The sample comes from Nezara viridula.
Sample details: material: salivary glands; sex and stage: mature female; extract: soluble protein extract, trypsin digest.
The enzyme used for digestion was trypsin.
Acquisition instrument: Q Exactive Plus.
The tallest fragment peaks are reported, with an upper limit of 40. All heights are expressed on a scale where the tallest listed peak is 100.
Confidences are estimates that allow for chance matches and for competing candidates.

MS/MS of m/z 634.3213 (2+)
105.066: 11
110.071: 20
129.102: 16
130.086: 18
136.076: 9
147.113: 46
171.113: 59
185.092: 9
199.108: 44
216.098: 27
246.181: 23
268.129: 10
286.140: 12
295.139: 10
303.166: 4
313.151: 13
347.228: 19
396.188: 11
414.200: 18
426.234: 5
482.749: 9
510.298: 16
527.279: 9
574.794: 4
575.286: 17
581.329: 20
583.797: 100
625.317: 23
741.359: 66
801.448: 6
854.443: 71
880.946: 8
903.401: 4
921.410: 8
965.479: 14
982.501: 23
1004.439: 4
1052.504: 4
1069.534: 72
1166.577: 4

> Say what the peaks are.
129.102  y1-H2O
130.086  y1-NH3
136.076  Y immonium
147.113  y1
171.113  a2
185.092  PS internal
199.108  b2
216.098  SQ internal
246.181  y2
268.129  b3-H2O
286.140  b3
295.139  PSQ-H2O internal
313.151  PSQ internal
347.228  y3
396.188  b4-H2O
414.200  b4
426.234  PSQL internal
482.749  y8-H2O^2
527.279  b5
574.794  y10-H2O^2
575.286  y10-NH3^2
581.329  y5
583.797  y10^2
625.317  precursor-H2O^2
741.359  y6
854.443  y7
903.401  b8-H2O
921.410  b8
965.479  y8-NH3
982.501  y8
1052.504  y9-NH3
1069.534  y9
1166.577  y10

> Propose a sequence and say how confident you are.
TPSQLC(cam)AYTVK 99%